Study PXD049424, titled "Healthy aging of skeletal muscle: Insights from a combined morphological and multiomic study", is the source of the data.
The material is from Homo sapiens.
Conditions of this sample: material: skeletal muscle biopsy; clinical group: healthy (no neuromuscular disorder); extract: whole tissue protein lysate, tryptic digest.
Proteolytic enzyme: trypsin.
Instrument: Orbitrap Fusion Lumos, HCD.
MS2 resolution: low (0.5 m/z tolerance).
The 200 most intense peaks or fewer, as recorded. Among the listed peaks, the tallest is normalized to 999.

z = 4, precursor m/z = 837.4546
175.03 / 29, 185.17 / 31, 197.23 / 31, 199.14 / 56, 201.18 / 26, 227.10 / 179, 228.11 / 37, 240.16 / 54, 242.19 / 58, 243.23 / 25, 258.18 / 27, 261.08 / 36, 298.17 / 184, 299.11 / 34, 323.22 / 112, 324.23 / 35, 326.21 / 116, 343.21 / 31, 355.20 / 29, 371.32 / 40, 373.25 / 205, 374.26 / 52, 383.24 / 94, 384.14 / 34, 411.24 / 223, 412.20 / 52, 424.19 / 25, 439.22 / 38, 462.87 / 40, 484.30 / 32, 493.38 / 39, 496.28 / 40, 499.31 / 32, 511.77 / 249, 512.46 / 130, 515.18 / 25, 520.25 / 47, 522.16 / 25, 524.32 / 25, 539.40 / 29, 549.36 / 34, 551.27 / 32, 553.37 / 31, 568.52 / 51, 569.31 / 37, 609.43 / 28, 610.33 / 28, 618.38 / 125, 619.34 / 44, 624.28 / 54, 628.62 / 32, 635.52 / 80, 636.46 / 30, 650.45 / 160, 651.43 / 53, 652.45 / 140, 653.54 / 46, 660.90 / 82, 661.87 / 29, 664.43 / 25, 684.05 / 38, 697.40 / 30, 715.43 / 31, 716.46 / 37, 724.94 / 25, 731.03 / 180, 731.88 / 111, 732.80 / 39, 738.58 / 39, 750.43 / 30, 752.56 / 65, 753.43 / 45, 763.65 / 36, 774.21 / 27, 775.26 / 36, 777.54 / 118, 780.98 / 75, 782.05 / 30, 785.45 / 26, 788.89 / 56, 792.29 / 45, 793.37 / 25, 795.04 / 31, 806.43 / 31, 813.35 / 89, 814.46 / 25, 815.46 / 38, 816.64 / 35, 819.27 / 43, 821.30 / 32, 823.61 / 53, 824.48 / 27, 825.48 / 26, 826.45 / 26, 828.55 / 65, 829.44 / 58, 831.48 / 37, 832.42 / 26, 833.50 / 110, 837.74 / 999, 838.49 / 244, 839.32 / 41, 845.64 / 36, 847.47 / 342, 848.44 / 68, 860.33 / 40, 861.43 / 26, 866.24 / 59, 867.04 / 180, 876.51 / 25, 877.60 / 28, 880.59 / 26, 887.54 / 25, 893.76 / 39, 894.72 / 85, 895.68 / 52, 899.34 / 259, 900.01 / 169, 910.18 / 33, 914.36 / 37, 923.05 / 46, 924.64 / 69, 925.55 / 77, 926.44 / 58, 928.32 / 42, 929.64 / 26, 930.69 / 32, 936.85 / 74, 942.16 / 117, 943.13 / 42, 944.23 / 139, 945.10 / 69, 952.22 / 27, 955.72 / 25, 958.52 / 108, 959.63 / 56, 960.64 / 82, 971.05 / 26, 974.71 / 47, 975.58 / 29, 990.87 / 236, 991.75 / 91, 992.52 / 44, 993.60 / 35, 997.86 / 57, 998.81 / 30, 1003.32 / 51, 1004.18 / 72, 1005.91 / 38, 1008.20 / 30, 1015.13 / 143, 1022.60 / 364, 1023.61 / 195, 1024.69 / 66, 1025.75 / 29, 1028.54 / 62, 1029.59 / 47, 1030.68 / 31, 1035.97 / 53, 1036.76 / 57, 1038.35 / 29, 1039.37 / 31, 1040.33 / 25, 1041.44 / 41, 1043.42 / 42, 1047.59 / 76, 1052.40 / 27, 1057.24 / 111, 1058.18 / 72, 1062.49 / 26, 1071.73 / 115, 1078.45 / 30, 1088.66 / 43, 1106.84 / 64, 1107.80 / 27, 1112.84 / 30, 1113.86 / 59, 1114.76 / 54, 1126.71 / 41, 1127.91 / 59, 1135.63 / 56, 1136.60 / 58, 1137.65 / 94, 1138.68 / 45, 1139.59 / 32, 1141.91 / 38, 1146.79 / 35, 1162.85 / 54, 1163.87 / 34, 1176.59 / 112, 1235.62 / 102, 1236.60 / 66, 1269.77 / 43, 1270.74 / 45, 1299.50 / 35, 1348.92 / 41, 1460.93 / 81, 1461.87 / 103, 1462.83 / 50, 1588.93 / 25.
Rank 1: KLPEAIPPKPES(+79.97)PPPEVPEVLPPKEVVPEK, high, 85%
Modified residues: phosphorylation on S12
Formula: C153H249N34O47P
Calculated monoisotopic mass: 3345.7877 Da
Precursor error: +0.5 ppm
Share of listed intensity explained: 24%
Bonds covered: 16 of 29
Measured neutral mass: 3345.789 Da
Order not fixed by the main ion series: K1-L2, P3-A5, P8-K9, E11-S12, P14-E16, P18-E19, K24-V27, P28-K30
Annotated peaks:
b2: 242.19
y2-H2O: 258.18
y3-H2O: 355.20
y3: 373.25
y3 13C: 374.26
b5: 539.40
b12-H3PO4 2+ or b6-NH3: 635.52
b6: 652.45
b6 13C: 653.54
y13 2+: 731.03
parent-H3PO4 4+: 813.35
y7: 828.55
y23 3+: 867.04
b16 2+: 894.72
y24 3+: 899.34
y8: 925.55
y8 13C: 926.44
y17 2+: 942.16
b17 2+: 944.23
b9: 974.71
b9 13C: 975.58
y18 2+: 990.87
b19-H3PO4 2+: 1008.20
y9: 1022.60
y9 13C: 1023.61
b19 2+: 1057.24
b10: 1071.73
b20 2+: 1106.84
y10: 1135.63
b12-H3PO4: 1269.77
y13: 1460.93